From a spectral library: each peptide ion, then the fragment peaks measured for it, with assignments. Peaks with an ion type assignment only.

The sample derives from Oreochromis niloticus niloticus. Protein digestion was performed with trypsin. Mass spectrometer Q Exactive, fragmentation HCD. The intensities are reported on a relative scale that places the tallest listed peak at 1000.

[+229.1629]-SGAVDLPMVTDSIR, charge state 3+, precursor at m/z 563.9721
104.05:34 = imm(M)
112.09:20 = imm(R-NH3)
158.09:37 = y1-NH3
173.13:47 = VT-CO internal
175.12:210 = y1
201.11:235 = PM-CO internal
201.12:57 = VT internal
215.10:35 = VD internal
217.08:19 = TD internal
229.10:181 = PM internal
230.17:241 = whole tag
271.18:32 = y2-NH3
286.10:27 = TDS-H2O internal
288.20:40 = y2
304.11:33 = TDS internal
317.20:40 = b1
328.17:35 = PMV internal
358.21:18 = y3-NH3
374.22:50 = b2
375.23:229 = y3
417.27:61 = a3
445.26:262 = b3
459.74:23 = y8 2+
490.26:61 = y4
516.33:34 = a4
544.33:118 = b4
591.31:198 = y5
659.36:1000 = b5
690.38:252 = y6
744.44:33 = a6
772.44:177 = b6
821.42:201 = y7
918.47:226 = y8
Match probability: 0.99

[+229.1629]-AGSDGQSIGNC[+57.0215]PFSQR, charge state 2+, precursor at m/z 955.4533
112.09:71 = imm(R-NH3)
133.04:88 = imm(C(cam))
158.09:88 = y1-NH3
175.12:501 = y1
216.10:101 = QS internal
230.17:933 = whole tag
273.21:260 = a1
286.15:90 = y2-NH3
301.21:386 = b1
303.18:99 = y2
314.15:38 = PFS-H2O internal
332.10:74 = GNC[+57.0215] internal
332.16:39 = PFS internal
358.23:144 = b2
373.18:108 = y3-NH3
390.21:105 = y3
417.27:66 = a3
445.26:150 = b3
560.29:1000 = b4
617.31:298 = b5
634.33:275 = y5
638.79:94 = y11-NH3 2+
717.37:128 = a6
745.37:251 = b6
794.36:103 = y6
814.39:93 = b7-H2O
832.40:208 = b7
891.38:41 = y7-NH3
917.49:101 = a8
927.47:65 = b8-H2O
945.48:216 = b8
946.45:98 = precursor-H2O 2+
946.94:320 = precursor-NH3 2+
965.42:222 = y8
1078.51:107 = y9
1116.55:230 = b10
1165.54:96 = y10
1248.58:66 = a11
1276.57:104 = b11
1333.60:37 = y12-NH3
1350.62:658 = y12
1465.64:38 = y13
1609.71:144 = y15
Match probability: 0.99

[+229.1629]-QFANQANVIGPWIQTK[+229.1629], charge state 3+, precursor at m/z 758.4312
101.07:179 = imm(Q)
120.08:609 = imm(F)
155.08:214 = GP internal
159.09:257 = imm(W)
186.09:90 = AN internal
230.17:1000 = whole tag
243.11:62 = NQ internal
256.14:202 = PW-CO internal
284.14:276 = PW internal
341.16:256 = GPW internal
358.23:158 = b1
376.28:489 = y1
477.32:418 = y2
505.30:247 = b2
576.33:288 = b3
587.37:69 = y3-H2O
588.35:109 = y3-NH3
605.38:607 = y3
690.38:223 = b4
718.47:299 = y4
818.43:214 = b5
889.47:199 = b6
1001.60:168 = y6
1003.51:377 = b7
1058.62:243 = y7
1074.58:62 = a8
1102.58:249 = b8
1171.71:91 = y8
Match probability: 0.99

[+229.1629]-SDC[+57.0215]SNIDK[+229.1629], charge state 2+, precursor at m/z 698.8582
230.17:1000 = whole tag
289.21:60 = a1
317.20:94 = b1
376.28:706 = y1
432.23:310 = b2
491.30:80 = y2
564.27:20 = a3
592.26:58 = b3
604.39:21 = y3
689.85:97 = precursor-H2O 2+
690.35:100 = precursor-NH3 2+
765.34:20 = a5
793.34:121 = b5
805.46:21 = y5
878.42:55 = a6
906.42:65 = b6
965.49:67 = y6
1021.45:274 = b7
1080.52:25 = y7
Match probability: 0.90

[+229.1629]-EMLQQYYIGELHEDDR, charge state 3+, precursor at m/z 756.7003
101.07:246 = imm(Q)
102.06:54 = imm(E)
104.05:32 = imm(M)
110.07:247 = imm(H)
136.08:1000 = imm(Y)
175.12:180 = y1
230.17:373 = whole tag
257.13:34 = QQ internal
267.11:16 = HE internal
290.15:177 = y2
300.16:17 = IGE internal
336.14:54 = y5 2+
359.21:88 = b1
405.17:34 = y3
490.25:175 = b2
534.22:46 = y4
542.26:15 = y9 2+
603.34:233 = b3
671.28:89 = y5
731.40:211 = b4
784.36:56 = y6
831.46:27 = a5
859.46:269 = b5
970.42:227 = y8
1022.52:127 = b6
1083.51:116 = y9
1185.58:43 = b7
1246.57:74 = y10
Match probability: 0.99